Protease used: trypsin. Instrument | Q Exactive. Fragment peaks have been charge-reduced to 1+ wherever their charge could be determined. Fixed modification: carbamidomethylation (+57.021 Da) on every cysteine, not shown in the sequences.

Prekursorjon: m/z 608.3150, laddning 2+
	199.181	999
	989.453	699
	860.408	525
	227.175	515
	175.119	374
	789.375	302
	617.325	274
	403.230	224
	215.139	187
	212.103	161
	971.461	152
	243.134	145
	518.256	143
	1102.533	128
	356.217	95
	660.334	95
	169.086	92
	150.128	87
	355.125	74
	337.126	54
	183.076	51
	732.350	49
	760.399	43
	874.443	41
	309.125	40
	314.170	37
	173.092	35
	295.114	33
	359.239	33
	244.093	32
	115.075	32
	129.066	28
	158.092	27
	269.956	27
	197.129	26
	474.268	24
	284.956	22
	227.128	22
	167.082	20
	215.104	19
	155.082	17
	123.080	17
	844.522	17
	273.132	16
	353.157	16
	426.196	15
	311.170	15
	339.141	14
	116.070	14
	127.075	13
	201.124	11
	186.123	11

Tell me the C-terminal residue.
Arginine, written R.

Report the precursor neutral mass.
1214.615 Da. Working: subtract the proton mass 1.00728 from the m/z, then multiply by 2.

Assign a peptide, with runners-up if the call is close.
ILEAGDVDLDR - 99%

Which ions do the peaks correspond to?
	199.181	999 [a2]
	989.453	699 [y9]
	860.408	525 [y8]
	227.175	515 [b2]
	175.119	374 [y1]
	789.375	302 [y7]
	617.325	274 [y5]
	403.230	224 [y3]
	215.139	187 [LE-CO internal]
	212.103	161 [?]
	971.461	152 [?]
	243.134	145 [LE internal]
	518.256	143 [y4]
	1102.533	128 [y10]
	356.217	95 [b3]
	660.334	95 [?]
	169.086	92 [?]
	150.128	87 [?]
	355.125	74 [?]
	337.126	54 [?]
	183.076	51 [?]
	732.350	49 [y6]
	760.399	43 [?]
	874.443	41 [?]
	309.125	40 [?]
	314.170	37 [LEA internal]
	173.092	35 [?]
	295.114	33 [?]
	359.239	33 [?]
	244.093	32 [AGD internal]
	115.075	32 [?]
	129.066	28 [AG internal]
	158.092	27 [y1-NH3]
	269.956	27 [?]
	197.129	26 [?]
	474.268	24 [?]
	284.956	22 [?]
	227.128	22 [?]
	167.082	20 [?]
	215.104	19 [DV internal]
	155.082	17 [?]
	123.080	17 [?]
	844.522	17 [?]
	273.132	16 [?]
	353.157	16 [?]
	426.196	15 [?]
	311.170	15 [?]
	339.141	14 [?]
	116.070	14 [?]
	127.075	13 [?]
	201.124	11 [?]
	186.123	11 [?]

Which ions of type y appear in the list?
y1, y3, y4, y5, y6, y7, y8, y9 and y10.

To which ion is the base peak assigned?
m/z 199.181 is assigned as a2, that is, the first 2 residues (IL), charge 1+, minus CO.

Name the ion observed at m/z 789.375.
That peak, m/z 789.375, is y7: the last 7 residues (GDVDLDR), charge 1+.

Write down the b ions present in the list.
b2 and b3.